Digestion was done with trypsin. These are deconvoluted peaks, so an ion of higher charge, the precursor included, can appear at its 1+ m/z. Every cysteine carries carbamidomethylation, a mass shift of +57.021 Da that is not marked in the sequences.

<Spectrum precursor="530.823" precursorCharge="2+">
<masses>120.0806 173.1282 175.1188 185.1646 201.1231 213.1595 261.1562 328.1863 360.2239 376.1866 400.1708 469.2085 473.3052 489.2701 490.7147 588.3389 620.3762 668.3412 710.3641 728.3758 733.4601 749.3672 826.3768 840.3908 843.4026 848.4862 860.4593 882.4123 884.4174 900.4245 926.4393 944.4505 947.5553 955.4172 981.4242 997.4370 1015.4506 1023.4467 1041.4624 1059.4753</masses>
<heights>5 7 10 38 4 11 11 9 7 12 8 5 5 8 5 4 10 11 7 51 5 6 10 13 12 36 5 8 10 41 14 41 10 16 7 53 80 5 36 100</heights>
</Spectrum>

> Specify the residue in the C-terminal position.
Lysine (K).

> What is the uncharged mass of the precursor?
1059.631 Da, from (m/z − 1.00728) × 2.

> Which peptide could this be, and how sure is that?
IVDIFLVNK
Conf.: 99%

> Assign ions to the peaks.
120.0806 (immonium F), 185.1646 (a2), 213.1595 (b2), 261.1562 (y2), 328.1863 (b3), 360.2239 (y3), 376.1866 (int DIF), 473.3052 (y4), 489.2701 (int DIFL), 588.3389 (b5), 620.3762 (y5), 733.4601 (y6), 848.4862 (y7), 947.5553 (y8)

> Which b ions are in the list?
b2, b3 and b5.

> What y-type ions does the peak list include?
y2, y3, y4, y5, y6, y7 and y8.

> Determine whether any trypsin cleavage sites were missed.
None present.